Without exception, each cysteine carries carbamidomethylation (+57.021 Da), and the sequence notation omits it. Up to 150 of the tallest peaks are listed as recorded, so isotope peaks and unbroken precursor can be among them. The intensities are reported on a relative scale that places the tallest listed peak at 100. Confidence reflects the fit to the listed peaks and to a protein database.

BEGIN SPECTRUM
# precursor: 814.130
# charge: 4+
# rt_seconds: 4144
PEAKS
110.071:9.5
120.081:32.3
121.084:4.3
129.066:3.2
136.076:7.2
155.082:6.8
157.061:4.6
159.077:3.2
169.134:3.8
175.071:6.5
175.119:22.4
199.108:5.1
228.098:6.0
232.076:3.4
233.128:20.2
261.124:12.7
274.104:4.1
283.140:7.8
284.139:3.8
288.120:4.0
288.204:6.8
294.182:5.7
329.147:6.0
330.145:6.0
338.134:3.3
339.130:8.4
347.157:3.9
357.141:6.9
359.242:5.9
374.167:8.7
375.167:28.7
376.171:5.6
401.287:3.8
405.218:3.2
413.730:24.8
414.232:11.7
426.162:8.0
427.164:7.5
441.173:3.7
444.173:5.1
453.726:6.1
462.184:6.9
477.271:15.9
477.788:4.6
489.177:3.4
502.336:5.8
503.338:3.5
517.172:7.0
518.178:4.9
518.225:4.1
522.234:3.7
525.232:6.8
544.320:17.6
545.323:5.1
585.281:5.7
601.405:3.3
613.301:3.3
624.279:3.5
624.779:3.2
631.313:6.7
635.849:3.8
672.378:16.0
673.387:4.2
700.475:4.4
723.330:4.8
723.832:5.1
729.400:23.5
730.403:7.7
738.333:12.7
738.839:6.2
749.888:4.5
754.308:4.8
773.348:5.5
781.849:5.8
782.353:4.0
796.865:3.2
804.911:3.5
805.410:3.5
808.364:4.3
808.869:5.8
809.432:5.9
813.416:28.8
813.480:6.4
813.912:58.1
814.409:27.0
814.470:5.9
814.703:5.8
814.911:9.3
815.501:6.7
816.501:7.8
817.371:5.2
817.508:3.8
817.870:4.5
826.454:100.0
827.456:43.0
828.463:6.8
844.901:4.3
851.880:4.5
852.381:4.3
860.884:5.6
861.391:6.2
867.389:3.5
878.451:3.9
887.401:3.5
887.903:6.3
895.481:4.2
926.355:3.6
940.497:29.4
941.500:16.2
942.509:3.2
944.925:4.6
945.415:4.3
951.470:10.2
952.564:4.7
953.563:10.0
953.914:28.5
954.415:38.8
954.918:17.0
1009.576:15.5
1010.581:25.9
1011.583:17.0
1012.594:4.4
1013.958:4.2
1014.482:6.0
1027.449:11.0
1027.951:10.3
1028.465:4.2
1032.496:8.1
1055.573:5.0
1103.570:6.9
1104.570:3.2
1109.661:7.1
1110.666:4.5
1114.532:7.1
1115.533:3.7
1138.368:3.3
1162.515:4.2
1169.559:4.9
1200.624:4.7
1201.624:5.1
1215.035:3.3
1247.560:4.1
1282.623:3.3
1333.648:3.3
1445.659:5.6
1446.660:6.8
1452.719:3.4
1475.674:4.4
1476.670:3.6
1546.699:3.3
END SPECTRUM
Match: SSATDPWHLDHLDSASADFPYNPGQGQAIR, probability 99%
Elemental formula: C142H205N41O48; Cleavages seen: 19 of 29; From protein: Contactin-associated protein-like 2 (CNTNAP2, Q9UHC6); Protein positions: 1225-1254; Organism: Homo sapiens
Annotation: 826.454: y8; 827.456: y8 isotope; 954.415: b18++ isotope; 120.081: Imm-F; 940.497: y9; 375.167: internal-PYN; 953.914: b18++; 413.730: y8++; 729.400: y7; 175.119: y1; 233.128: internal-PY-CO; 544.320: y5; 954.918: b18++ 2nd isotope; 941.500: y9 isotope; 672.378: y6; 261.124: internal-PY; 738.333: b13++; 414.232: y8++ isotope; 1027.449: b19++; 1027.951: b19++ isotope; 110.071: Imm-H; 283.140: internal-PGQ; 730.403: y7 isotope; 136.076: Imm-Y; 1103.570: y10; 462.184: b5; 288.204: y2; 155.082: internal-PG; 828.463: y8 2nd isotope; 175.071: b2; 887.903: b17-H2O++ isotope; 738.839: b13++ isotope; 861.391: b16++ isotope; 329.147: b4-H2O; 228.098: b3-H2O; 359.242: y3; 809.432: y8-NH3; 781.849: b14++; 808.869: b15-H2O++ isotope; 860.884: b16++; 376.171: internal-PYN isotope; 817.371: b15++; 444.173: b5-H2O; 545.323: y5 isotope; 1201.624: y11 isotope; 1200.624: y11; 157.061: b2-H2O; 817.870: b15++ isotope; 851.880: b16-H2O++; 808.364: b15-H2O++; 852.381: b16-H2O++ isotope; 121.084: Imm-F isotope; 673.387: y6 isotope; 274.104: internal-DSA; 288.120: internal-ATD; 782.353: b14++ isotope; 347.157: b4; 284.139: internal-PW; 522.234: internal-FPYN; 624.279: b11++; 887.401: b17-H2O++; 405.218: y8-NH3++; 159.077: internal-SA; 942.509: y9 2nd isotope; 1104.570: y10 isotope; 624.779: b11++ isotope

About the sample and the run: Sample organism: Homo sapiens. Sample conditions: clinical group: histologically normal; time: adult; material: frontal cortex; extract: basic reversed-phase peptide fractionation; method: basic reversed-phase fractionation, LTQ Orbitrap Elite; fraction: 11. For these spectra the fragmentation method was HCD.